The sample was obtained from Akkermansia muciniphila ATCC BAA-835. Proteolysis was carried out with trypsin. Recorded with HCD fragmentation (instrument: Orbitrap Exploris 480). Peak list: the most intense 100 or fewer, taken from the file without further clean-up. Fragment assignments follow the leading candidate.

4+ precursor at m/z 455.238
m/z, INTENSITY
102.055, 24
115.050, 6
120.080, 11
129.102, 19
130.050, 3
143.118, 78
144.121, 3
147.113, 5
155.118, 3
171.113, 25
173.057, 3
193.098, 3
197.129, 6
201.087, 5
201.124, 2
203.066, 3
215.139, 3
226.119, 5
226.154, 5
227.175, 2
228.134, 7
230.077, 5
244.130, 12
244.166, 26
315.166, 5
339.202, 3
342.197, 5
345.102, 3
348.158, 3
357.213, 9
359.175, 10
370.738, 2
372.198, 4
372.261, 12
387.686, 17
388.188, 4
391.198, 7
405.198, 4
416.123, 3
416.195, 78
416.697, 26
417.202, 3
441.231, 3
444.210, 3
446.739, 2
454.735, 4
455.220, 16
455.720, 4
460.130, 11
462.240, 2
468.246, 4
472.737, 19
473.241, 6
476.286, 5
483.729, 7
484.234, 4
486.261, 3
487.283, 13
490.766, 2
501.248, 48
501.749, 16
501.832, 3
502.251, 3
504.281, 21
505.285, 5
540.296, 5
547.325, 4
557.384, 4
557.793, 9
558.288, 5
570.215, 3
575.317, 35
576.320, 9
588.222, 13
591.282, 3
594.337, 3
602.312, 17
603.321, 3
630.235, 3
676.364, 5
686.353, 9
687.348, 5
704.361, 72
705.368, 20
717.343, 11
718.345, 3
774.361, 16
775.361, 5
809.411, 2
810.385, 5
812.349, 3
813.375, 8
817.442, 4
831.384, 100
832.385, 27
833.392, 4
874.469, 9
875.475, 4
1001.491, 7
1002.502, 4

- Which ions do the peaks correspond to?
  102.055 → imm. E
115.050 → internal GG
120.080 → imm. F
129.102 → y1-H2O
143.118 → internal LG-CO
144.121 → internal LG-CO iso1
147.113 → y1
171.113 → internal LG
173.057 → internal GD
201.087 → internal AE
226.119 → b2-H2O
226.154 → y2-H2O
228.134 → internal GLG
230.077 → internal GGD
244.130 → b2
244.166 → y2
339.202 → b3-H2O
345.102 → internal GGDD
348.158 → internal FAE
357.213 → b3
359.175 → y6²⁺
372.198 → y11³⁺
372.261 → y3
387.686 → y7²⁺
388.188 → y7²⁺ iso1
416.195 → y8²⁺
416.697 → y8²⁺ iso1
417.202 → y8²⁺ iso2
472.737 → y9²⁺
473.241 → y9²⁺ iso1
476.286 → a4
487.283 → y4
501.248 → y10²⁺
501.749 → y10²⁺ iso1
502.251 → y10²⁺ iso2
504.281 → b4
505.285 → b4 iso1
547.325 → a5
557.793 → y11²⁺
575.317 → b5
576.320 → b5 iso1
602.312 → y5
603.321 → y5 iso1
676.364 → a6
686.353 → b6-H2O
704.361 → b6
705.368 → b6 iso1
717.343 → y6
718.345 → y6 iso1
774.361 → y7
775.361 → y7 iso1
813.375 → y8-H2O
817.442 → b7
831.384 → y8
832.385 → y8 iso1
833.392 → y8 iso2
874.469 → b8
875.475 → b8 iso1
1001.491 → y10
1002.502 → y10 iso1

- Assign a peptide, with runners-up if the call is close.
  {"KDIFAELGLGGDDDKPK": "almost certain, 99%"}

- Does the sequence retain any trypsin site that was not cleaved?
  The count is 1, after K1.